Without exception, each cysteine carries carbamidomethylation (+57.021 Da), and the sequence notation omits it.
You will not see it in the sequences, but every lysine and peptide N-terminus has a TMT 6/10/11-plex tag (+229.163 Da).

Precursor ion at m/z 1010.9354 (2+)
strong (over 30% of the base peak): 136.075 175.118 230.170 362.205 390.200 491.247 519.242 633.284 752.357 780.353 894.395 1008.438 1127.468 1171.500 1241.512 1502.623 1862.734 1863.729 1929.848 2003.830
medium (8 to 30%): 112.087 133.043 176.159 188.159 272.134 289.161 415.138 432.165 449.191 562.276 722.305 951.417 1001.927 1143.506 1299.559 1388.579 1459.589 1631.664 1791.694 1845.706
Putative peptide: CENFNGGYQCICNR (99%)
Modified residues: only the fixed ones
Formula: C79[13C]4H126N25[15N]O27S3
Calculated monoisotopic mass: 2019.8552 Da
Mass error: +0.5 ppm
Matched intensity: 76%
Species: Nematostella vectensis
Observed mass: 2019.856 Da
Stretches of unproven order: none
Interpreted peaks: y1 = 175.118; y2 = 289.161; y3 = 449.191; y4 = 562.276; y5 = 722.305; y9 = 1127.468; y10 = 1241.512; y11 = 1388.579; y12 = 1502.623; y13 = 1631.664; b1 = 390.200; b2 = 519.242; b3 = 633.284; b4 = 780.353; b5 = 894.395; b6 = 951.417; b7 = 1008.438; b8 = 1171.500; b9 = 1299.559; b10 = 1459.589; y2-NH3 = 272.134; y3-NH3 = 432.165; a1 = 362.205; a2 = 491.247; a4 = 752.357; a8 = 1143.506; precursor-H2O²⁺ = 1001.927; imm. R-NH3 = 112.087; imm. C(cam) = 133.043; imm. Y = 136.075; tag ion = 230.170

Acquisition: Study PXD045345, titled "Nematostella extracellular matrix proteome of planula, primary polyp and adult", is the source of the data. Organism(s): Nematostella vectensis. Recorded for this sample: material: decellularized mesoglea (extracellular matrix). Proteolysis: trypsin. Acquired on Q Exactive.